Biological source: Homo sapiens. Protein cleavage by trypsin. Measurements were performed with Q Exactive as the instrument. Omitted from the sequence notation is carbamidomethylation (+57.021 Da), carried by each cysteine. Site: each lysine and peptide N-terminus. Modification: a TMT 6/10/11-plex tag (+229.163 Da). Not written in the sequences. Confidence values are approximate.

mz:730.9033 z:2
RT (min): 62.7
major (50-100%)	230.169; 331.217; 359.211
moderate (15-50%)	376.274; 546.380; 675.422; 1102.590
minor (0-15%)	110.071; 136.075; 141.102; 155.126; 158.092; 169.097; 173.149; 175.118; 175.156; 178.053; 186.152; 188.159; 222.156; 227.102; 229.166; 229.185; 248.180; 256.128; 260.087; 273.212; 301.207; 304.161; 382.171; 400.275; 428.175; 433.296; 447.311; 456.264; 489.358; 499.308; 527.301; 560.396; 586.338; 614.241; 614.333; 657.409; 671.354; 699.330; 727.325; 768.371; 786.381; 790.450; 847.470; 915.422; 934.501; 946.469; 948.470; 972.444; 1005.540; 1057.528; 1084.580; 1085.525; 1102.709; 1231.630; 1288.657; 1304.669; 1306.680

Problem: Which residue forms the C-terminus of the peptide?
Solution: The residue is lysine (K).

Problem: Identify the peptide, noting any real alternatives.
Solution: EPASGDEGIK
Certainty: firm, 99%
Close rivals: n/a

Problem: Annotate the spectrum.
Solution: 141.102 [int(PA-CO)], 169.097 [int(PA)], 230.169 [tag ion], 256.128 [int(PAS)], 260.087 [int(SGD)], 331.217 [a1+], 359.211 [b1+], 376.274 [y1+], 428.175 [int(PASGD)], 456.264 [b2+], 489.358 [y2+], 499.308 [a3+], 527.301 [b3+], 546.380 [y3+], 586.338 [a4+], 614.333 [b4+], 657.409 [y4-H2O+], 671.354 [b5+], 675.422 [y4+], 768.371 [b6-H2O+], 786.381 [b6+], 790.450 [y5+], 847.470 [y6+], 915.422 [b7+], 934.501 [y7+], 972.444 [b8+], 1005.540 [y8+], 1057.528 [a9+], 1084.580 [y9-H2O+], 1085.525 [b9+], 1102.590 [y9+]

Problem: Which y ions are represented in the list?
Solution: y1, y2, y3, y4, y5, y6, y7, y8 and y9.

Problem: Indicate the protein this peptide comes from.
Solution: Proliferation marker protein Ki-67 (MKI67, P46013), residues 2635 to 2644.

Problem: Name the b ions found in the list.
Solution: b1, b2, b3, b4, b5, b6, b7, b8 and b9.

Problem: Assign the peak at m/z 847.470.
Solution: Ion y6+ is the peak at m/z 847.470: the last 6 residues (GDEGIK), charge 1+.